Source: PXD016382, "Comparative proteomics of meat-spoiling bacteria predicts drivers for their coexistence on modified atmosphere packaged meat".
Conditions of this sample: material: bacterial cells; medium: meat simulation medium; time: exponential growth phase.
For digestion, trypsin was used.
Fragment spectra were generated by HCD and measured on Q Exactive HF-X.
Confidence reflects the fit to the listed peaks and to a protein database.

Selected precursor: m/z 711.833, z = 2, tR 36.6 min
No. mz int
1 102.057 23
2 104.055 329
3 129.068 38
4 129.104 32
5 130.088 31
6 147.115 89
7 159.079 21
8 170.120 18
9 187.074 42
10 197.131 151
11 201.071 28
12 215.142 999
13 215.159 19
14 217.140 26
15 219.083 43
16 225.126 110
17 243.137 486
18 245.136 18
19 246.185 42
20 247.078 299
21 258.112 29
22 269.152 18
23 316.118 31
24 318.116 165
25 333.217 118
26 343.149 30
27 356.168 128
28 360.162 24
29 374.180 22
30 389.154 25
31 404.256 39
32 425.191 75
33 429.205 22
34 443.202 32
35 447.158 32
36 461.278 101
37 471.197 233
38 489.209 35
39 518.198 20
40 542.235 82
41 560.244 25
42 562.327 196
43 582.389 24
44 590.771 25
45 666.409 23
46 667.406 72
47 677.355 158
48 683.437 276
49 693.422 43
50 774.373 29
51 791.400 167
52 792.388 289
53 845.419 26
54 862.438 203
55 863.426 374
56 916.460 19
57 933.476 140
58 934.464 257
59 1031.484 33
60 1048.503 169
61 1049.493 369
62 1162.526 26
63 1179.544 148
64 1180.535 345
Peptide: EIMDAAN[Deamidated]DTGASVK (0.95)
Mods: deamidation on N7
Formula: C57H95N15O25S
Calculated monoisotopic mass: 1421.6344 Da
Share of listed intensity explained: 77%
Cleavages seen: 12 of 13
Order not fixed by the main ion series: E1-I2
Peak annotations: 215.142 -> a2; 243.137 -> b2; 863.426 -> y9; 1049.493 -> y11; 1180.535 -> y12; 104.055 -> immonium M; 247.078 -> int(MD); 792.388 -> y8; 934.464 -> y10; 471.197 -> b4-H2O; 562.327 -> y6; 318.116 -> int(MDA); 677.355 -> y7; 356.168 -> b3-H2O; 333.217 -> y3; 225.126 -> b2-H2O; 461.278 -> y5; 147.115 -> y1; 542.235 -> b5-H2O; 219.083 -> int(MD-CO); 187.074 -> int(DA); 246.185 -> y2; 404.256 -> y4; 129.068 -> int(GA); 489.209 -> b4; 1031.484 -> y11-H2O; 129.104 -> y1-H2O; 130.088 -> y1-NH3; 774.373 -> y8-H2O; 258.112 -> int(DAA); 217.140 -> int(IM-CO); 845.419 -> y9-H2O; 1162.526 -> y12-H2O; 590.771 -> y12++; 389.154 -> int(MDAA); 560.244 -> b5; 360.162 -> int(IMD); 102.057 -> a1; 374.180 -> b3; 159.079 -> int(TG); 916.460 -> y10-H2O; 245.136 -> int(IM)